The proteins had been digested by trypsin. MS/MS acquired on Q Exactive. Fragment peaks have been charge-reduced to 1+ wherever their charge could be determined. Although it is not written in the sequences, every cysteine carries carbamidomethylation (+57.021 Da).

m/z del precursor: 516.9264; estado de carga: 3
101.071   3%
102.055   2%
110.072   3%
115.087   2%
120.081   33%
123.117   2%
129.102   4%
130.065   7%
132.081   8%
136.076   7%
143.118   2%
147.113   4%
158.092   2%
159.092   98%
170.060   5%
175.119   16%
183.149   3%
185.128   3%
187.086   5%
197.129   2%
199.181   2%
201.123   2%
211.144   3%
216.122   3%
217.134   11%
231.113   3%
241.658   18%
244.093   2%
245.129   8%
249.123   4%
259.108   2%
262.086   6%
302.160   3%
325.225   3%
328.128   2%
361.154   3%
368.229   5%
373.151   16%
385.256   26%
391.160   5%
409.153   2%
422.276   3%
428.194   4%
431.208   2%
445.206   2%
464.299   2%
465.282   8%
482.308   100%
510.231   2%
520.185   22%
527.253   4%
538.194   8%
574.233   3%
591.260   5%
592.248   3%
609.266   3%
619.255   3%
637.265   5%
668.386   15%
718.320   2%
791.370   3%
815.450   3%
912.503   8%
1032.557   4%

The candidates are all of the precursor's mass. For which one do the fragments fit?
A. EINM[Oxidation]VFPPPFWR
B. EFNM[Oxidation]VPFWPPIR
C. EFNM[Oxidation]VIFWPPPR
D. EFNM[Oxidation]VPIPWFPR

Chosen: B (EFNM[Oxidation]VPFWPPIR).

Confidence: confident
Identified fragments: 102.06 -> a1, 120.08 -> imm(F), 158.09 -> y1-NH3, 159.09 -> imm(W), 175.12 -> y1, 183.15 -> internal PI-CO, 197.13 -> internal VP, 211.14 -> internal PI, 217.13 -> internal PF-CO, 241.66 -> y4^2+, 245.13 -> internal PF, 249.12 -> a2, 259.11 -> b2-H2O, 262.09 -> internal NM[Oxidation], 361.15 -> internal NM[Oxidation]V, 368.23 -> y3-NH3, 373.15 -> b3-H2O, 385.26 -> y3, 391.16 -> b3, 409.15 -> internal FNM[Oxidation], 431.21 -> internal PFW, 464.30 -> y4-H2O, 465.28 -> y4-NH3, 482.31 -> y4, 520.19 -> b4-H2O, 538.19 -> b4, 609.27 -> a5, 619.26 -> b5-H2O, 637.27 -> b5, 668.39 -> y5, 815.45 -> y6, 912.50 -> y7